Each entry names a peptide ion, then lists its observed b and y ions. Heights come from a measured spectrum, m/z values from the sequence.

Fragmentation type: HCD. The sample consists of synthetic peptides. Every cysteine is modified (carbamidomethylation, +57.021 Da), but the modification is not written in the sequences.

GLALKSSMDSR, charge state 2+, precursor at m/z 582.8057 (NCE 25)
171.11	9	b2
175.12	5	y1
242.15	51	b3
262.15	100	y2
355.23	21	b4
377.18	2	y3
405.69	11	y7^2
452.23	2	b9^2
462.23	21	y8^2
483.33	6	b5
497.75	28	y9^2
508.22	3	y4
554.29	9	y10^2
570.36	5	b6
595.25	12	y5
657.39	3	b7
682.28	71	y6
810.38	43	y7
903.46	55	b9
923.46	12	y8
994.50	7	y9

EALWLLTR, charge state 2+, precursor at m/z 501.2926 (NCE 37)
175.12	23	y1
201.09	34	b2
276.17	18	y2
314.17	5	b3
389.25	49	y3
500.25	1	b4
502.33	100	y4
688.41	77	y5
801.50	22	y6
872.54	4	y7

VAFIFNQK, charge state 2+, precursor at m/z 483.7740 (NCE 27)
147.11	3	y1
171.11	46	b2
275.17	4	y2
318.18	21	b3
325.19	1	y5^2
389.21	11	y3
398.72	20	y6^2
431.27	2	b4
434.24	2	y7^2
536.28	73	y4
649.37	45	y5
796.44	100	y6
867.47	40	y7